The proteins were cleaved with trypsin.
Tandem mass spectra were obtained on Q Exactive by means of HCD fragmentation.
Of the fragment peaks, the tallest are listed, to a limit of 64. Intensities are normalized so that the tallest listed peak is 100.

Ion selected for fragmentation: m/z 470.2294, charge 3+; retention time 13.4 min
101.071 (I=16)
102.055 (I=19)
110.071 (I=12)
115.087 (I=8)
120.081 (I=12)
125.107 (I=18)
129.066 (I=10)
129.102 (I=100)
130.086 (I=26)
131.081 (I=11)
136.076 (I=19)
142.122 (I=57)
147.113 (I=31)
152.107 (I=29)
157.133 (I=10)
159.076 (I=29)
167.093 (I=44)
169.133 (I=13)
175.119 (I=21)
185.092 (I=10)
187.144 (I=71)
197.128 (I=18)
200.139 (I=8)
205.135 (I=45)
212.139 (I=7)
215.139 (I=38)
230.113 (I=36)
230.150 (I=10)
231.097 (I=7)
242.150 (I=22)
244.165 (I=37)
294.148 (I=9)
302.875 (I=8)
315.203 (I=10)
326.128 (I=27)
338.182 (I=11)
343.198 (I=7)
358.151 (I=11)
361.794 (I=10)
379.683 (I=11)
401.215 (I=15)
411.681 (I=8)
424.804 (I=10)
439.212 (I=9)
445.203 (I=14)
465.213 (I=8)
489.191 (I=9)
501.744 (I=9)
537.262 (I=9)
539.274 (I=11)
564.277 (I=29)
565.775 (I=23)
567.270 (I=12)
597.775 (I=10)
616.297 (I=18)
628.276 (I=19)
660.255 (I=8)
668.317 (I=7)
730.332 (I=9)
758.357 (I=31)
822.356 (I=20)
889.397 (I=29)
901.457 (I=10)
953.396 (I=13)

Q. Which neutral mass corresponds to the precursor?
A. The value is 1407.666 Da, the product of (m/z − 1.00728) and 3.

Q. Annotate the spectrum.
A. 147.113 = y1 +K | 294.148 = y2 +M[Oxidation] | 465.213 = y4 +GN | 628.276 = y5 +Y | 822.356 = y6 +H[Carbamidomethyl] | 411.681 = y6(2+) | 953.396 = y7 +M | 597.775 = y10(2+) +GAI | 215.139 = b2 +LT | 343.198 = b4 +GA | 129.102 = y1-H2O | 130.086 = y1-NH3 | 230.150 = y2-CH4SO | 401.215 = y4-CH4SO | 564.277 = y5-CH4SO | 758.357 = y6-CH4SO | 379.683 = y6-CH4SO(2+) | 889.397 = y7-CH4SO | 565.775 = y10-CH4SO(2+) | 197.128 = b2-H2O | 187.144 = a2 | 244.165 = a3 | 315.203 = a4 | 230.113 = int. TGA | 242.150 = int. GAI | 439.212 = int. IMH[Carbamidomethyl] | 489.191 = int. MH[Carbamidomethyl]Y | 110.071 = imm H | 136.076 = imm Y

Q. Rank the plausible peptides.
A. LTGAIMH[Carbamidomethyl]YGNM[Oxidation]K (probable)

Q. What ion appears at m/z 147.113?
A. The annotation at m/z 147.113 is y1, which stands for the last residue (K), charge 1+.

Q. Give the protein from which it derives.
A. Myosin-6 (Myh6, Q02566), residues 353 to 364.

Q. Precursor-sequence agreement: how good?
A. Calculated m/z: 470.2286; error: +1.8 ppm.

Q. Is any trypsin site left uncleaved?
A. No missed sites.